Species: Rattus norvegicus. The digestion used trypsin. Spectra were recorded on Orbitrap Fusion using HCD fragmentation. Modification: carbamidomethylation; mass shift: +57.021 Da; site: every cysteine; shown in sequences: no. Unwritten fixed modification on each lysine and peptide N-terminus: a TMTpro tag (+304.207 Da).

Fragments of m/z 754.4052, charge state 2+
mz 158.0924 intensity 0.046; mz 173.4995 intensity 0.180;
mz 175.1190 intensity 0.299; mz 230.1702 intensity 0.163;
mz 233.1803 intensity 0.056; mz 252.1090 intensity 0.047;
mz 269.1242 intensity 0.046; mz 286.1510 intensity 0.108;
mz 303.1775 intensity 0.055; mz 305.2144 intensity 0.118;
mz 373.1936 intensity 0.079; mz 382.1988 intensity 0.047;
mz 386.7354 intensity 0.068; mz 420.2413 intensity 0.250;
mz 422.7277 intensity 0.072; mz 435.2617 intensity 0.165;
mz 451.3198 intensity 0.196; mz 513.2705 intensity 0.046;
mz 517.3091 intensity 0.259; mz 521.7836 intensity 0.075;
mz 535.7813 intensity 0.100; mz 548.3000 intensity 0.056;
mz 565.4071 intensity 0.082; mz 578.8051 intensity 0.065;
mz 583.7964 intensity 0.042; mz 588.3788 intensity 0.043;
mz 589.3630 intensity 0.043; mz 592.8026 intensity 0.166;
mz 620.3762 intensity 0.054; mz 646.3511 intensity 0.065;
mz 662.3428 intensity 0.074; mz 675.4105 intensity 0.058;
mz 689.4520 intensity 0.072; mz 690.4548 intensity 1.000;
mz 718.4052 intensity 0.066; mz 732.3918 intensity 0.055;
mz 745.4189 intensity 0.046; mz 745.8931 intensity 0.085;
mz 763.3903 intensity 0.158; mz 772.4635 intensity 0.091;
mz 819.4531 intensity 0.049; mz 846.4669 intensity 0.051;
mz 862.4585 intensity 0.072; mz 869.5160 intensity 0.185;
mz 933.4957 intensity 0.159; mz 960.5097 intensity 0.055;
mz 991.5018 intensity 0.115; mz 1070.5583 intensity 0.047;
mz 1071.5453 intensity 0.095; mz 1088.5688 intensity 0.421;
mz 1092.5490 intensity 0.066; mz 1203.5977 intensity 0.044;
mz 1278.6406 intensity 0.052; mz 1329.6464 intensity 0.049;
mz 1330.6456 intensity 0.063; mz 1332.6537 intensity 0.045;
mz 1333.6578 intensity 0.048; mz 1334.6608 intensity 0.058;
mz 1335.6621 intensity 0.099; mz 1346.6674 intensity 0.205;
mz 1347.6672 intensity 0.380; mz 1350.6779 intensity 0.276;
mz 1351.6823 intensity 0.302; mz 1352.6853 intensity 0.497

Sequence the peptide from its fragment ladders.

Since the precursor at m/z 754.4052 has charge 2+, its neutral mass is 1506.796 Da.

Start at 19.018 (water plus a proton) and follow the y series from the C-terminus:
y1 175.1190: +156.1012 = R
y2 303.1775: +128.0585 = Q
y4 517.3091: +214.1316 = tentatively L/I + T, order unknown
y5 646.3511: +129.0420 = E
y6 745.4189: +99.0678 = V
y7 846.4669: +101.0480 = T
y8 960.5097: +114.0428 = N
y9 1088.5688: +128.0591 = Q
How far from the last y ion to MH+? 419.23 = D with the terminal +304.21

Here is the b series, read from the N-terminus and starting from a proton (1.007):
b1 420.2413: +419.2340 = D with the terminal +304.21
b2 548.3000: +128.0587 = Q
b3 662.3428: +114.0428 = N
b4 763.3903: +101.0475 = T
b5 862.4585: +99.0682 = V
b6 991.5018: +129.0433 = E
b7 1092.5490: +101.0472 = T
Last b ion to whole peptide (MH+, less water): 397.24 = residues not identified by this step

b 1092.5490 plus y 303.1775 differs from the neutral mass plus two protons by 113.08 = L/I

With a calculated mass of 1506.796 Da, DQNTVETLQR is the matched peptide. Note that the steps do not separate L from I.

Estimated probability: 99%
Fragment assignments: 1088.5688 [y9] | 175.1190 [y1] | 517.3091 [y4] | 420.2413 [b1] | 763.3903 [b4] | 305.2144 [whole tag] | 991.5018 [b6] | 286.1510 [y2-NH3] | 535.7813 [y9-H2O++] | 1071.5453 [y9-NH3] | 745.8931 [precursor-NH3++] | 662.3428 [b3] | 862.4585 [b5] | 1092.5490 [b7] | 646.3511 [y5] | 548.3000 [b2] | 303.1775 [y2] | 960.5097 [y8] | 846.4669 [y7] | 1070.5583 [y9-H2O] | 745.4189 [y6] | 158.0924 [y1-NH3]